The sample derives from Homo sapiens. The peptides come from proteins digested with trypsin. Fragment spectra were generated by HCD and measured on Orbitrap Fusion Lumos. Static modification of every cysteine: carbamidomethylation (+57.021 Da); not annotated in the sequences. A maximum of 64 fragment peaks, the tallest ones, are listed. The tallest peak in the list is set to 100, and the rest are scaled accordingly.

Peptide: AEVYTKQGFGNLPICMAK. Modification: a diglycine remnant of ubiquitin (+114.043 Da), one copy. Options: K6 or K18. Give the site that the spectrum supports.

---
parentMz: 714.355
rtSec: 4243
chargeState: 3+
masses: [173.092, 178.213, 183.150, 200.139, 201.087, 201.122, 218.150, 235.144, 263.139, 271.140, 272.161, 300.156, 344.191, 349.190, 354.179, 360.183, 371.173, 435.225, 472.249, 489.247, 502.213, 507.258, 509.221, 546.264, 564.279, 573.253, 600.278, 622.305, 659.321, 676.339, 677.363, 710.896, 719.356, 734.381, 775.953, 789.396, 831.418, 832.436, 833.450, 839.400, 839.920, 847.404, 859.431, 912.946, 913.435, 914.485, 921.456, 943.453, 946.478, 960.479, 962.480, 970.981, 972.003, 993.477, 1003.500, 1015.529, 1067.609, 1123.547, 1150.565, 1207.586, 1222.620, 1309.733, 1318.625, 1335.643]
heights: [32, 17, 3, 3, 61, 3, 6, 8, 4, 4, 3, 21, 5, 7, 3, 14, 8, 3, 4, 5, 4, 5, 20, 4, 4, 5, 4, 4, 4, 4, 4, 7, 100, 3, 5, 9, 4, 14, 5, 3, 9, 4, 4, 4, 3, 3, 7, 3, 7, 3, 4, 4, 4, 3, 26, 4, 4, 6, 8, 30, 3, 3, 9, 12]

The position is K6, as in AEVYTK[+114.0429]QGFGNLPICMAK. The modification must be on K6, not on K18, to fit y6 at 719.356, y9 at 1003.500 and y11 at 1207.586.

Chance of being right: 99%
Peak identities:
218.15: y2
349.19: y3
509.22: y4
622.31: y5
719.36: y6
360.18: y6²⁺
832.44: y7
946.48: y8
1003.50: y9
1150.57: y10
1207.59: y11
1335.64: y12
789.40: y13²⁺
839.92: y14²⁺
921.46: y15²⁺
970.98: y16²⁺
201.09: b2
300.16: b3
200.14: y2-H2O
201.12: y2-NH3
1318.63: y12-NH3
831.42: y14-NH3²⁺
912.95: y15-NH3²⁺
962.48: y16-NH3²⁺
546.26: b5-H2O
173.09: a2
272.16: a3
235.14: int. VY-CO
263.14: int. VY
344.19: int. TK[+114.0429]
371.17: int. PIC
472.25: int. TK[+114.0429]Q
489.25: int. YTK[+114.0429]-H2O
502.21: int. PICM
507.26: int. YTK[+114.0429]
573.25: int. PICMA